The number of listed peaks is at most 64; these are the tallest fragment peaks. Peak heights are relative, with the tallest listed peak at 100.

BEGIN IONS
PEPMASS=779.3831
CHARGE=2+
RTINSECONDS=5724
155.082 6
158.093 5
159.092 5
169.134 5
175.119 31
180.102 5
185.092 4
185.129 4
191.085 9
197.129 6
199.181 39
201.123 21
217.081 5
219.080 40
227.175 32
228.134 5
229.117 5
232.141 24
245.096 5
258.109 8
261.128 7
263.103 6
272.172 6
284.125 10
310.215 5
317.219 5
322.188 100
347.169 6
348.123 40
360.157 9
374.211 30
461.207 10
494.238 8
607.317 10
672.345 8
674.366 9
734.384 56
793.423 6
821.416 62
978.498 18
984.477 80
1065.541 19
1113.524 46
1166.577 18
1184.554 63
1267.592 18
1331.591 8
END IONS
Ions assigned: y(1)-NH3 (158.093), internal PV-CO (169.134), y(1) (175.119), internal SP (185.092), internal M(+15.99)A-CO (191.085), internal PV (197.129), a(2) (199.181), internal VT (201.123), internal TD (217.081), internal M(+15.99)A (219.080), b(2) (227.175), internal IM(+15.99) (261.128), internal DF (263.103), b(3)-CH4SO (310.215), y(2) (322.188), internal M(+15.99)AE (348.123), b(3) (374.211), internal IM(+15.99)AE (461.207), y(6) (734.384), y(7) (821.416), y(8) (984.477), y(9) (1113.524), y(10) (1184.554), y(11)-CH4SO (1267.592), y(11) (1331.591)
Top hit: LIM(+15.99)AEYSPVTDFR, 99%
Modified residues: oxidation on M3 | Molecular formula: C70H108N16O22S | Intensity explained: 79% | Bonds covered: 8 of 12 | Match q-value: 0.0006

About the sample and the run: enzyme=trypsin. These spectra were measured on Q Exactive.